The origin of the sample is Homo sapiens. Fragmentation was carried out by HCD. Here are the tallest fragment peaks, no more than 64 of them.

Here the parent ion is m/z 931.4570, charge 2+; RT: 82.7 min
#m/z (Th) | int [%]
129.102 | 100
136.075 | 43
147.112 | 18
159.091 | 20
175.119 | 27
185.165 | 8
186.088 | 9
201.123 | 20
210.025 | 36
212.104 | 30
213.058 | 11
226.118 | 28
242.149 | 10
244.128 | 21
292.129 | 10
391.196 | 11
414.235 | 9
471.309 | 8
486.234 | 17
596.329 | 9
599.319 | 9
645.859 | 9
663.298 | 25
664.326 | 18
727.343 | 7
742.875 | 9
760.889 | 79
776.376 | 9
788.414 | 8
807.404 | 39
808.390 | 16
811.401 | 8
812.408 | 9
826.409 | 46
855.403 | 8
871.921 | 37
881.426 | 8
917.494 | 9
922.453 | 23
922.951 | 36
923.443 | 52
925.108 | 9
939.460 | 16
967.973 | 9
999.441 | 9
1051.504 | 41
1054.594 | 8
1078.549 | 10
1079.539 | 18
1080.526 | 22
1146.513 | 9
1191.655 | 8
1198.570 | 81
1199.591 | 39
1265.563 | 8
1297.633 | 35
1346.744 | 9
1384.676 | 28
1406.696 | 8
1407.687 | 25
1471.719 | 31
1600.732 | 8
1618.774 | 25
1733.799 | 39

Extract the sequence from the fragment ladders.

Precursor neutral mass is 1860.899 Da (m/z 931.4570, charge state 2+).

y ladder from the C-terminus, baseline water + proton = 19.018:
y ion 663.298: +644.280 = an unassigned stretch
y ion 776.376: +113.078 = L/I
y ion 923.443: +147.067 = F
y ion 1051.504: +128.061 = Q
y ion 1198.570: +147.066 = F
y ion 1297.633: +99.063 = V
y ion 1384.676: +87.043 = S
y ion 1471.719: +87.043 = S
y ion 1618.774: +147.055 = F
y ion 1733.799: +115.025 = D
From the last y ion up to MH+: 128.11 = K

b ladder (N-terminus first), start = proton (1.007):
b2 244.128: +243.121 = maybe D + K, or G + W, or R + S; order not shown
b3 391.196: +147.068 = F
b ion 664.326: +273.130 = maybe C(+57.02) + L/I, or S + W; order not shown
b ion 811.401: +147.075 = F
b ion 939.460: +128.059 = Q

That gives KDFSSVFQFL[644.280]; these steps do not settle the rest. Mass does not tell L from I, so L stands for either.

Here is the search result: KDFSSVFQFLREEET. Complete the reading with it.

644.280: REEET, 644.277 by calculation
Calculated mass 1860.889 Da; observed 1860.899 Da.

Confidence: very likely, 90%
Identified fragments: 226.118 -> b(2)-H2O, 244.128 -> b(2), 391.196 -> b(3), 663.298 -> y(5), 664.326 -> b(6), 727.343 -> y(12)-H2O 2+, 742.875 -> b(12) 2+, 776.376 -> y(6), 807.404 -> b(13) 2+, 811.401 -> b(7), 871.921 -> b(14) 2+, 922.453 -> precursor-H2O 2+, 922.951 -> precursor-NH3 2+, 923.443 -> y(7), 939.460 -> b(8), 1051.504 -> y(8), 1198.570 -> y(9), 1199.591 -> b(10), 1297.633 -> y(10), 1384.676 -> y(11), 1471.719 -> y(12), 1618.774 -> y(13), 1733.799 -> y(14)